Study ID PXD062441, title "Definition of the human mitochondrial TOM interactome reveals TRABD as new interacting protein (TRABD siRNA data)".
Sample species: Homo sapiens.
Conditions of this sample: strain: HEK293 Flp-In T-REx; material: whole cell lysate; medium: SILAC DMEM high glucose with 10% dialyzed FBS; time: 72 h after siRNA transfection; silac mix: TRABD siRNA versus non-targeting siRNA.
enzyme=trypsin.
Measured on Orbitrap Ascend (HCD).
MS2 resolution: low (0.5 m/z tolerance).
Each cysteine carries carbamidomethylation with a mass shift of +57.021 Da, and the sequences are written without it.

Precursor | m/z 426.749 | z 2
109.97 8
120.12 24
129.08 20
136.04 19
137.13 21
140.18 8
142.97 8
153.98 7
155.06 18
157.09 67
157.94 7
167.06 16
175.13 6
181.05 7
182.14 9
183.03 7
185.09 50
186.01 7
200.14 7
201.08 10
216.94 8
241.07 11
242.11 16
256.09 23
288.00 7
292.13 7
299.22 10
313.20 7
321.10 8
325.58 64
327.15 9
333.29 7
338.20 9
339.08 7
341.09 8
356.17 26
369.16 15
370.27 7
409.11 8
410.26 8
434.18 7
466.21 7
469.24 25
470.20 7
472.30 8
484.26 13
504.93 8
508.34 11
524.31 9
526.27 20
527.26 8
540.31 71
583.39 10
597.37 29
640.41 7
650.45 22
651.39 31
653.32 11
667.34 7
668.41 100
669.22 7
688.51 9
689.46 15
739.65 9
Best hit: IAAANGIGR(+10.01)
Match confidence: 98%
Elemental formula: C29[13C]6H63N9[15N]4O11
Calculated mass: 851.4853 Da
Matched intensity: 36%
Cleavages seen: 4 of 8
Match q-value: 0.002
From protein: Phosphoglucomutase-1 (PGM1, P36871)
Location: 77-85
Species: Homo sapiens
Observed mass: 851.483 Da
Annotation: 242.11 is y2 | 526.27 is y5 | 597.37 is y6 | 668.41 is y7 | 256.09 is b3 | 327.15 is b4 | 338.20 is y3-NH3 | 157.09 is a2 | 640.41 is a8 | 167.06 is b2-H2O or y1-H2O | 185.09 is y1 or b2 | 299.22 is y6 2+ or a4 | 527.26 is y5 M+1 | 669.22 is y7 M+1